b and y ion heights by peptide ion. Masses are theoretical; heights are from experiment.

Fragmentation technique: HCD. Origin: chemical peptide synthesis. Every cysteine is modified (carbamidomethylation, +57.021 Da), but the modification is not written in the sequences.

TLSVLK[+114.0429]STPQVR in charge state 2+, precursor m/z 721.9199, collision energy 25
  (175.119 17) [y(1)]
  (215.139 23) [b(2)]
  (274.187 4) [y(2)]
  (302.171 14) [b(3)]
  (401.239 14) [b(4)]
  (402.246 3) [y(3)]
  (465.262 7) [y(7)^2]
  (499.299 69) [y(4)]
  (514.324 13) [b(5)]
  (521.804 40) [y(8)^2]
  (571.338 25) [y(9)^2]
  (614.854 75) [y(10)^2]
  (671.396 6) [y(11)^2]
  (687.378 100) [y(6)]
  (756.461 43) [b(6)]
  (843.493 12) [b(7)]
  (929.516 70) [y(7)]
  (944.541 19) [b(8)]
  (1042.600 54) [y(8)]
  (1141.669 9) [y(9)]
  (1228.701 23) [y(10)]

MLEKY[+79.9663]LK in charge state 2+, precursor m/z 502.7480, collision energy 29
  (147.113 23) [y(1)]
  (245.132 46) [b(2)]
  (260.197 9) [y(2)]
  (316.164 3) [y(4)^2]
  (374.174 11) [b(3)]
  (380.686 17) [y(5)^2]
  (437.228 80) [y(6)^2]
  (631.321 56) [y(4)]
  (745.299 15) [b(5)]
  (760.364 100) [y(5)]
  (858.383 17) [b(6)]
  (873.448 62) [y(6)]

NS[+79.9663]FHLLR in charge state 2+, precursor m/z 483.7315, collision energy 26
  (175.119 26) [y(1)]
  (269.677 32) [y(4)^2]
  (282.049 9) [b(2)]
  (288.203 36) [y(2)]
  (343.211 24) [y(5)^2]
  (401.287 58) [y(3)]
  (538.346 100) [y(4)]
  (566.176 3) [b(4)]
  (679.260 3) [b(5)]
  (685.414 19) [y(5)]

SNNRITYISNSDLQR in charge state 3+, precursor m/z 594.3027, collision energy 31
  (175.119 22) [y(1)]
  (202.082 10) [b(2)]
  (303.178 8) [y(2)]
  (343.683 5) [b(6)^2]
  (416.262 30) [y(3)]
  (425.214 8) [b(7)^2]
  (466.743 2) [y(8)^2]
  (472.226 8) [b(4)]
  (481.756 3) [b(8)^2]
  (525.272 5) [b(9)^2]
  (531.289 21) [y(4)]
  (585.310 15) [b(5)]
  (618.321 41) [y(5)]
  (686.358 32) [b(6)]
  (732.363 45) [y(6)]
  (790.413 5) [y(13)^2]
  (819.396 100) [y(7)]
  (849.421 80) [b(7)]
  (932.480 13) [y(8)]
  (962.505 17) [b(8)]
  (1049.537 3) [b(9)]

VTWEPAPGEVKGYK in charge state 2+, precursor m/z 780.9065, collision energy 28
  (147.113 1) [y(1)]
  (201.123 6) [b(2)]
  (367.198 3) [y(3)]
  (387.203 7) [b(3)]
  (439.243 8) [y(8)^2]
  (495.293 2) [y(4)]
  (516.245 13) [b(4)]
  (523.287 21) [y(10)^2]
  (587.809 3) [y(11)^2]
  (594.361 2) [y(5)]
  (613.298 1) [b(5)]
  (680.848 7) [y(12)^2]
  (684.335 2) [b(6)]
  (731.372 7) [y(13)^2]
  (780.425 8) [y(7)]
  (877.478 26) [y(8)]
  (948.515 5) [y(9)]
  (1045.568 100) [y(10)]
  (1174.610 10) [y(11)]
  (1360.690 4) [y(12)]

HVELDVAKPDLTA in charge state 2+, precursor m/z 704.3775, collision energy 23
  (191.103 7) [y(2)]
  (237.135 100) [b(2)]
  (304.187 3) [y(3)]
  (366.177 19) [b(3)]
  (479.261 18) [b(4)]
  (495.274 2) [b(9)^2]
  (516.266 49) [y(5)]
  (552.788 20) [b(10)^2]
  (594.288 24) [b(5)]
  (609.330 44) [b(11)^2]
  (635.848 2) [y(12)^2]
  (644.361 15) [y(6)]
  (659.854 53) [b(12)^2]
  (693.357 27) [b(6)]
  (715.398 18) [y(7)]
  (764.394 33) [b(7)]
  (814.467 15) [y(8)]
  (892.489 30) [b(8)]
  (929.494 16) [y(9)]
  (1042.578 15) [y(10)]
  (1104.568 2) [b(10)]
  (1171.620 71) [y(11)]
  (1217.652 5) [b(11)]
  (1270.689 11) [y(12)]

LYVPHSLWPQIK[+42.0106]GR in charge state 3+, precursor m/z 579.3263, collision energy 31
  (175.119 8) [y(1)]
  (232.140 6) [y(2)]
  (277.155 30) [b(2)]
  (370.724 50) [y(6)^2]
  (376.223 1) [b(3)]
  (402.246 19) [y(3)]
  (463.764 4) [y(7)^2]
  (515.330 38) [y(4)]
  (610.335 1) [b(5)]
  (632.352 17) [y(10)^2]
  (643.389 24) [y(5)]
  (680.878 30) [y(11)^2]
  (697.367 7) [b(6)]
  (730.412 15) [y(12)^2]
  (740.441 100) [y(6)]
  (810.451 12) [b(7)]
  (811.944 1) [y(13)^2]
  (926.521 14) [y(7)]
  (996.530 14) [b(8)]
  (1039.605 6) [y(8)]
  (1126.637 19) [y(9)]
  (1221.641 1) [b(10)]
  (1263.696 2) [y(10)]